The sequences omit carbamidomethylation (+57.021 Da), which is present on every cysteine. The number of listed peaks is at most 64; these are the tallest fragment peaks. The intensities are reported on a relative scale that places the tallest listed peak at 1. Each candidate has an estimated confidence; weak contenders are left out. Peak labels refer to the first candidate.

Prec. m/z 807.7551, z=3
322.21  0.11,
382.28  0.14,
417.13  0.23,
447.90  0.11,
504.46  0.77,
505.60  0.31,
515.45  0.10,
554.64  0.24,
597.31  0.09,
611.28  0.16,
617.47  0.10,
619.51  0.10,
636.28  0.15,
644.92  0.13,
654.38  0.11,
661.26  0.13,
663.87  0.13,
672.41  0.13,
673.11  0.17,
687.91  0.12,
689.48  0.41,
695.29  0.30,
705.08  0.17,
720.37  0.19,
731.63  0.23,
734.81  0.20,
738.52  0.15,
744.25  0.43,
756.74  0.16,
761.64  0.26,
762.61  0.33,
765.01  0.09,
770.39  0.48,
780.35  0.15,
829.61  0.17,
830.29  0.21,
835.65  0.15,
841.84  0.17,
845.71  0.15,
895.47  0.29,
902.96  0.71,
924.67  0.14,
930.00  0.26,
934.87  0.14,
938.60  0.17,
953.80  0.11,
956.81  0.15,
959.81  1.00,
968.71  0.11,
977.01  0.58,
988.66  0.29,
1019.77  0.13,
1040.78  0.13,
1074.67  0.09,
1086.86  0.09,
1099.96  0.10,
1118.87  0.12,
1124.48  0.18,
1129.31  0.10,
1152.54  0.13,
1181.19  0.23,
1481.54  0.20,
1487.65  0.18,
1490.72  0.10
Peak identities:
417.13: y3
504.46: y4
617.47: y5
835.65: y7
689.48: b6
695.29: b12++
1487.65: b13
744.25: b13++
829.61: b15++
902.96: b16++
959.81: b17++
1124.48: b20++
672.41: b6-NH3
505.60: y4 isotope
Suggested sequence: LSLNCTQQALMQVVAFLSQNR [highly likely]
Precursor mass error: +5.4 ppm
Intensity explained: 37%
Observed mass: 2420.243 Da
Stretches of unproven order: L1-T6, Q7-Q12, Q19-N20

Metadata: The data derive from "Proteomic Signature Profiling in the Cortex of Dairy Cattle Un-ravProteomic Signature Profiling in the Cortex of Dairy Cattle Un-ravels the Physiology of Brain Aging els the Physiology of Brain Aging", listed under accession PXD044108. Sample: Bos taurus. Enzyme used for proteolysis: trypsin. Acquisition details: instrument LTQ Orbitrap, fragmentation CID. Expect fragment mass errors of up to 0.5 m/z.